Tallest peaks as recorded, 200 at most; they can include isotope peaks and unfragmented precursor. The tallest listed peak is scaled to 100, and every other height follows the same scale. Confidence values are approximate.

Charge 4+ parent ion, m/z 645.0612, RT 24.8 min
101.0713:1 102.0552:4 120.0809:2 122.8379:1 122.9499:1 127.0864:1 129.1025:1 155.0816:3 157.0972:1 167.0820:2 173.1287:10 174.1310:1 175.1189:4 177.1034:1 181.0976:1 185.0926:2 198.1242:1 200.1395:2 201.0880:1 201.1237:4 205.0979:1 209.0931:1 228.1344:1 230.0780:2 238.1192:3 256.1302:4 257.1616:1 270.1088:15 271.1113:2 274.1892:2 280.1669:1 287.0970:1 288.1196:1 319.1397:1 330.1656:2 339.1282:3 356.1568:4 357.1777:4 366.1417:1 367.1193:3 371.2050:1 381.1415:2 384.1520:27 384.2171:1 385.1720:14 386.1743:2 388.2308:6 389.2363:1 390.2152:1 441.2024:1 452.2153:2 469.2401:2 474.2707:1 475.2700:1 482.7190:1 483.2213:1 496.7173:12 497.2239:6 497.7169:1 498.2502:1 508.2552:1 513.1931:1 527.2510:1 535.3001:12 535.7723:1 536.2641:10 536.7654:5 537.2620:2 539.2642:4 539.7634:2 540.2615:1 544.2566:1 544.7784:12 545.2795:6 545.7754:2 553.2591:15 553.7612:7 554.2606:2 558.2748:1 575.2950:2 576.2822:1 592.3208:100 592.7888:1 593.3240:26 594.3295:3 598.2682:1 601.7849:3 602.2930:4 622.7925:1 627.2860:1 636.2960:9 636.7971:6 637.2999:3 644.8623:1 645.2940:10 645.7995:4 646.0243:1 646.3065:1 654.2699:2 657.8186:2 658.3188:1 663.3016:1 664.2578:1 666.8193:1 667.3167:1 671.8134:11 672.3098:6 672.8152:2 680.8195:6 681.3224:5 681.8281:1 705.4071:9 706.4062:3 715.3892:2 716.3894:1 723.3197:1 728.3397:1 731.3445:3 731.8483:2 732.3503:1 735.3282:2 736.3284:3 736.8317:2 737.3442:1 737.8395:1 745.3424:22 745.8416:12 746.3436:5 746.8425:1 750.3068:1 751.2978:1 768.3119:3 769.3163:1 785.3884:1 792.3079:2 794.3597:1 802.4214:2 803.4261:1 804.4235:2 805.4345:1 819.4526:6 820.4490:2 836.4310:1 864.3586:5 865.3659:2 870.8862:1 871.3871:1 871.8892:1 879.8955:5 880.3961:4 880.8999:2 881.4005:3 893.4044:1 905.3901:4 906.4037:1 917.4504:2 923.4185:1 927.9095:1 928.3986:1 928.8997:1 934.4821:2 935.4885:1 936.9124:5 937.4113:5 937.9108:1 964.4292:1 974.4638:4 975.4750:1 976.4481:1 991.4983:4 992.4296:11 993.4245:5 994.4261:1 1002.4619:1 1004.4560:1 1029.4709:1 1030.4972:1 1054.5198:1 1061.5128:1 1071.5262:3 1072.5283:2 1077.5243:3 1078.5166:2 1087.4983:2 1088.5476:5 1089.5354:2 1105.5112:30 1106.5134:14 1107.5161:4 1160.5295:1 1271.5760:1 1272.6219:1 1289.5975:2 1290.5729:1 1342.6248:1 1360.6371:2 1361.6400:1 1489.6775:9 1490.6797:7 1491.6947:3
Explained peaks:
101.0713  immonium Q
102.0552  immonium E
120.0809  immonium F
127.0864  int PG-CO
155.0816  int PG
157.0972  int PS-CO
167.0820  int PS-H2O
173.1287  a2
174.1310  a2 13C
175.1189  y1
177.1034  int GF-CO
185.0926  int PS
200.1395  int NI-CO
201.0880  int AE
201.1237  b2
205.0979  int GF
228.1344  int NI
230.0780  int DN
238.1192  int PSA-H2O
256.1302  int PSA
257.1616  y2-NH3
270.1088  int PGD
271.1113  int PGD 13C
274.1892  y2
287.0970  int GDN
288.1196  int SAE
319.1397  int GFN
330.1656  b3
371.2050  y3-NH3
384.1520  int PGDN
385.1720  int PSAE
386.1743  int PSAE 13C
388.2308  y3
389.2363  y3 13C
496.7173  b8++
497.2239  b8++ 13C
508.2552  int HEQL
535.3001  y4
535.7723  y10-H2O++
536.2641  y10-NH3++
536.7654  y10-NH3++ 13C
537.2620  y10-NH3++ 13C2
544.2566  b9-H2O++
544.7784  y10++
545.2795  y10++ 13C
553.2591  b9++
553.7612  b9++ 13C
554.2606  int PGDNIG
575.2950  y5-NH3
592.3208  y5
592.7888  b10-H2O++
593.3240  y5 13C
594.3295  y5 13C2
598.2682  b5
601.7849  b10++
636.2960  b11-H2O++
636.7971  b11-H2O++ 13C
637.2999  b11-H2O++ 13C2
671.8134  b12-H2O++
672.3098  b12-H2O++ 13C
672.8152  b12-H2O++ 13C2
680.8195  b12++
681.3224  b12++ 13C
681.8281  b12++ 13C2
705.4071  y6
706.4062  y6 13C
728.3397  y14-NH3++
735.3282  b6
736.3284  b13-H2O++
736.8317  b13-H2O++ 13C
745.3424  b13++
745.8416  b13++ 13C
746.3436  b13++ 13C2
746.8425  b13++ 13C3
802.4214  y7-NH3
803.4261  y7-NH3 13C
819.4526  y7
820.4490  y7 13C
864.3586  b7
865.3659  b7 13C
870.8862  b16-H2O++
871.3871  b16-H2O++ 13C
871.8892  b16-H2O++ 13C2
879.8955  b16++
880.3961  b16++ 13C
880.8999  b16++ 13C2
881.4005  b16++ 13C3
917.4504  y8-NH3
927.9095  b17-H2O++
928.3986  b17-NH3++
928.8997  b17-NH3++ 13C
934.4821  y8
935.4885  y8 13C
936.9124  b17++
937.4113  b17++ 13C
937.9108  b17++ 13C2
964.4292  a8
974.4638  y9-NH3
975.4750  y9-NH3 13C
991.4983  y9
992.4296  b8
993.4245  b8 13C
994.4261  b8 13C2
1071.5262  y10-NH3
1072.5283  y10-NH3 13C
1077.5243  a9
1087.4983  b9-H2O
1088.5476  y10
1105.5112  b9
1106.5134  b9 13C
1107.5161  b9 13C2
1271.5760  b11-H2O
1289.5975  b11
1342.6248  b12-H2O
1360.6371  b12
1361.6400  b12 13C
1489.6775  b13
1490.6797  b13 13C
1491.6947  b13 13C2
Ranking: {"TVEMHHEQLPSAEPGDNIGFNVR": 0.99}
Precursor error: +3.1 ppm
Intensity explained: 83%
Species: Methanococcus maripaludis
Residues whose order the peaks leave open: T1-V2, M4-H5

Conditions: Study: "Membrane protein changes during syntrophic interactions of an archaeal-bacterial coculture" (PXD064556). The study covers Nitratidesulfovibrio vulgaris str. Hildenborough and Methanococcus maripaludis S2. Recorded for this sample: treatment: monoculture; material: whole cells; medium: CCMA medium, anaerobic, 37 °C; time: stationary phase. Proteins were proteolysed with trypsin. Note that the data were acquired on Orbitrap Exploris 480 with HCD fragmentation.